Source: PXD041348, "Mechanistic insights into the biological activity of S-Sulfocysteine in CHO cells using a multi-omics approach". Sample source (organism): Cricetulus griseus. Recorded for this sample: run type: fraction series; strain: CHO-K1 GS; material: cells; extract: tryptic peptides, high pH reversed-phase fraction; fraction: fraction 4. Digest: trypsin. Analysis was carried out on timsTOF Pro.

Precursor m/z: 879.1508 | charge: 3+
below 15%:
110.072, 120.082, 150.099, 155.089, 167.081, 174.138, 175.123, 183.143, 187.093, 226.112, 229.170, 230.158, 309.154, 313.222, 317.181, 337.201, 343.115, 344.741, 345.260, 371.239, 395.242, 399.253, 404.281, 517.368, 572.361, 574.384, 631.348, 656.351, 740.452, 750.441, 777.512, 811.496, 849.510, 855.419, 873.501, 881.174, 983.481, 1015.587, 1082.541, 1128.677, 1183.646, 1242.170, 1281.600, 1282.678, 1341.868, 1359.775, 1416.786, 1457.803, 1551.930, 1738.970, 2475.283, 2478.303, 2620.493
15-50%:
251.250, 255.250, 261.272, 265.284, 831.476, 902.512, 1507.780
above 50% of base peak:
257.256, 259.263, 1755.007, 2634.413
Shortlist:
- [TMTpro]-VLGPC[Carbamidomethyl]ALLPQTVVQWNVGSHR	secure
Molecular formula: C112[13C]7H192N32[15N]2O31S; Explained intensity: 16%; Backbone bonds with an ion: 11 of 20; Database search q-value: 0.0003; Measured neutral mass: 2634.431 Da; Residues the ladder does not order: P4-C5, P9-Q10, T11-V12, W15-R21
Fragment ions: 110.072: immonium H, 404.281: b1, 517.368: b2, 574.384: b3, 831.476: b5, 855.419: y7, 902.512: b6, 983.481: y8, 1015.587: b7, 1082.541: y9, 1128.677: b8, 1282.678: y11, 1507.780: y13